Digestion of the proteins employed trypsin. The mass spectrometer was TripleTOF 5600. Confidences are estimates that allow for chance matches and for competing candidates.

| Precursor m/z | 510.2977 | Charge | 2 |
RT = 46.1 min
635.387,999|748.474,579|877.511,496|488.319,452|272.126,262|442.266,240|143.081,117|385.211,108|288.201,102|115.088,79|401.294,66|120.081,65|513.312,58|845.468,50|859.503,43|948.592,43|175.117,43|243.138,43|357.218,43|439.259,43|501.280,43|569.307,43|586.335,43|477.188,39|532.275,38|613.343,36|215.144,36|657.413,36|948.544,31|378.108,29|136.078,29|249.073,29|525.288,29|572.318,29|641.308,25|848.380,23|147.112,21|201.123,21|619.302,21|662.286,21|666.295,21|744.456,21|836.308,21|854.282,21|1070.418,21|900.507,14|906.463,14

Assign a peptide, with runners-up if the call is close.
AAELFSILR
ID confidence: very high
Alternative assignments: nothing close

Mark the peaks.
115.088 a2, 120.081 Imm-F, 143.081 b2, 175.117 y1, 201.123 int. SI, 243.138 int. EL, 272.126 b3, 288.201 y2, 357.218 a4, 385.211 b4, 401.294 y3, 439.259 y7²⁺, 488.319 y4, 501.280 p-H2O²⁺, 532.275 b5, 619.302 b6, 635.387 y5, 748.474 y6, 845.468 b8, 859.503 y7-H2O, 877.511 y7, 948.544 y8

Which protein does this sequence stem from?
Malonyl-CoA decarboxylase, mitochondrial, putative (Tb08.29O4.110, Q57VP8), residues 560 to 568.

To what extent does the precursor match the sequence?
The calculated value is m/z 510.2978, and the resulting error is -0.3 ppm.